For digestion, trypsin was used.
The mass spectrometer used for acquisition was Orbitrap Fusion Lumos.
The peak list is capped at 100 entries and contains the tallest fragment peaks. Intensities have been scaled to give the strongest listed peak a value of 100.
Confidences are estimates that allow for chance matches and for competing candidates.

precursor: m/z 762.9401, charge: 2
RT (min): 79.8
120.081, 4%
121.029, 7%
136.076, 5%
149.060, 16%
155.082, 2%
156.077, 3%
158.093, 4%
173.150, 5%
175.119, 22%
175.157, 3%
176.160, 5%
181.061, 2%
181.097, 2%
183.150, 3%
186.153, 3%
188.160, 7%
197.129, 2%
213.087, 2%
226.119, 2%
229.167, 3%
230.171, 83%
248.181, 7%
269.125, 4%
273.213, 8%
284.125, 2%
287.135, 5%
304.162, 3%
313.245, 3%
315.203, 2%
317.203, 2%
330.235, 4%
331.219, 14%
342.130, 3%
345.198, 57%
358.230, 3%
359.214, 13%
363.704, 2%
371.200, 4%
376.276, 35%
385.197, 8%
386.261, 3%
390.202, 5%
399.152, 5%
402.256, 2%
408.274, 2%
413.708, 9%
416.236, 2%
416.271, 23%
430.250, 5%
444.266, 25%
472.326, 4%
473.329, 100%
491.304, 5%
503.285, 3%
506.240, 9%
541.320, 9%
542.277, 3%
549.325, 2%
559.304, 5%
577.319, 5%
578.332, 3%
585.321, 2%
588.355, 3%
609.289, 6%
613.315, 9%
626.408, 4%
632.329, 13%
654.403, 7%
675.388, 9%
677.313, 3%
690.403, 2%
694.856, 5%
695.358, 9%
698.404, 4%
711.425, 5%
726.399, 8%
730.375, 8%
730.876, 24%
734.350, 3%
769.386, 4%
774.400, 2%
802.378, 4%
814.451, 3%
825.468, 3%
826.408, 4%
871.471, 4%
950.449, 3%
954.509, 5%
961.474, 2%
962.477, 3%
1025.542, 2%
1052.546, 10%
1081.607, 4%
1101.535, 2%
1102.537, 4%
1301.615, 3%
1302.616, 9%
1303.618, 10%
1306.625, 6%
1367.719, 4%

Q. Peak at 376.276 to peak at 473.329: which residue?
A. The gap is 97.053, which matches proline (P), residue mass 97.053.

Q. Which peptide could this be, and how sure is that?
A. (tmt)-DVPLGPEDPK(tmt) 0.99

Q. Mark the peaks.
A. 230.171 [tag ion] | 284.125 [GPE internal] | 317.203 [a1] | 342.130 [PED internal] | 345.198 [b1] | 376.276 [y1] | 399.152 [GPED internal] | 416.271 [a2] | 444.266 [b2] | 473.329 [y2] | 541.320 [b3] | 588.355 [y3] | 609.289 [PLGPED internal] | 626.408 [a4] | 654.403 [b4] | 711.425 [b5] | 814.451 [y5] | 871.471 [y6] | 1052.546 [b8] | 1081.607 [y8]
Probably co-isolated: (tmt)-EGM(ox)NIVEAMER, charge 2, m/z 762.38; its peaks: 175.119 [y1] | 304.162 [y2] | 416.236 [b2] | 506.240 [y4] | 677.313 [b4] | 734.350 [y6] | 961.474 [y8]